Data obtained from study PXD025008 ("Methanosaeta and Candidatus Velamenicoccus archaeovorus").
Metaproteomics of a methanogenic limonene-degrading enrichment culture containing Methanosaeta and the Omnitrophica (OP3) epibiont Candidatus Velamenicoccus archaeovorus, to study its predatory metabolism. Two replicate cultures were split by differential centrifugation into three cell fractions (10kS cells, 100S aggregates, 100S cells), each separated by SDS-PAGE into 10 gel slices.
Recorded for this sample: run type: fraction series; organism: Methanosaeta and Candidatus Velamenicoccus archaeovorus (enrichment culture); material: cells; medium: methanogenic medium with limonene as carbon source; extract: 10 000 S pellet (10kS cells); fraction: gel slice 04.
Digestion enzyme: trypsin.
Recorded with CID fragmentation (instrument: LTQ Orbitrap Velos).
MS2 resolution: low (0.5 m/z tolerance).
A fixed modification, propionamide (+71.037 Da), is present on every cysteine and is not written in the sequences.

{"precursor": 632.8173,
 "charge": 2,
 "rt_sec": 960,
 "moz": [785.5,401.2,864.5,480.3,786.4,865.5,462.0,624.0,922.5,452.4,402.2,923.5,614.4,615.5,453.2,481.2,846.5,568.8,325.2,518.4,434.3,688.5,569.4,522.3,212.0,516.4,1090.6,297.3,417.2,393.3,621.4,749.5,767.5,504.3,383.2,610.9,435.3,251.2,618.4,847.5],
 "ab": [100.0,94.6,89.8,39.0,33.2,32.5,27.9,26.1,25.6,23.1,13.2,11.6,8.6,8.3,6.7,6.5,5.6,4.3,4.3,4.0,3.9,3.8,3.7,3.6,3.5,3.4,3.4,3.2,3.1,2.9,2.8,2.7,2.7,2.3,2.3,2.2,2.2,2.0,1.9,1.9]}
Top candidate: GATIHPTADPER (confidence 0.99)
Elemental formula: C53H85N17O19; Monoisotopic mass: 1263.6208 Da; Mass error: -0.6 ppm; Observed mass: 1263.620 Da; Residues the ladder does not order: G1-A2, T7-A8, P10-E11
Fragment matches: {"y7+": 785.5, "y3+": 401.2, "b9+": 864.5, "b5+": 480.3, "y7+ 13C": 786.4, "b9+ 13C": 865.5, "y8++": 462.0, "p-H2O++": 624.0, "y8+": 922.5, "a5+": 452.4, "y3+ 13C": 402.2, "y8+ 13C": 923.5, "b5+ 13C": 481.2, "b9-H2O+": 846.5, "y10++": 568.8, "b4-H2O+": 325.2, "y9++": 518.4, "y6+": 688.5, "b3-H2O+": 212.0, "y4+": 516.4, "b11+": 1090.6, "y7++": 393.3, "b8+": 749.5, "y7-H2O+": 767.5, "y3-H2O+": 383.2}